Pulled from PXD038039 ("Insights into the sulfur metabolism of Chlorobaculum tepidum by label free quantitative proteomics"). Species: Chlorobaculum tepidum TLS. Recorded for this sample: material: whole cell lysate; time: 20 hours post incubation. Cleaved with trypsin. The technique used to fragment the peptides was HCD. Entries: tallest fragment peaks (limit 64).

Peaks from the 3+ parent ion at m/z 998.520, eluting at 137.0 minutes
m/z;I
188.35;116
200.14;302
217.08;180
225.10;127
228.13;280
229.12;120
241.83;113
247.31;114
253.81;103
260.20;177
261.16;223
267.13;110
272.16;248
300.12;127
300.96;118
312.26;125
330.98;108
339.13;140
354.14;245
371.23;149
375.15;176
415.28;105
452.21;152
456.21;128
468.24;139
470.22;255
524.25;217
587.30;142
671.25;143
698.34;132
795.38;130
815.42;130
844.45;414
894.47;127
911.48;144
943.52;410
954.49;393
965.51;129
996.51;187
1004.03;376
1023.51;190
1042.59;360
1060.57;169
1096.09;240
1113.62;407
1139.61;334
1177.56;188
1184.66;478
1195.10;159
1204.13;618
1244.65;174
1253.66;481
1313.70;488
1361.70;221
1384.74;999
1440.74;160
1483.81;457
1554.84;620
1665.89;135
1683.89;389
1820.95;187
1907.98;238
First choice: LGTSEVESALVSHEAVAEAAVVSRPDEIK
Confidence: 99%
Modified residues: none | Formula: C128H213N35O47 | Calculated mass: 2992.5353 Da | Cleavages seen: 21 of 28 | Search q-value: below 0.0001
Marked peaks: 217.08 = int. SE, 225.10 = int. SH, 229.12 = int. EV, 260.20 = y2, 272.16 = b3, 354.14 = int. SHE, 371.23 = y3-H2O, 375.15 = int. GTSE, 470.22 = b5-H2O, 587.30 = b6, 698.34 = b7-H2O, 844.45 = y7, 943.52 = y8, 954.49 = y18++, 1004.03 = y19++, 1042.59 = y9, 1060.57 = y20++, 1096.09 = y21++, 1113.62 = y10, 1139.61 = y22++, 1184.66 = y11, 1195.10 = y23-H2O++, 1204.13 = y23++, 1244.65 = y24-H2O++, 1253.66 = y24++, 1313.70 = y12, 1361.70 = y26++, 1384.74 = y13, 1440.74 = y28++, 1483.81 = y14, 1554.84 = y15, 1665.89 = y16-H2O, 1683.89 = y16, 1820.95 = y17, 1907.98 = y18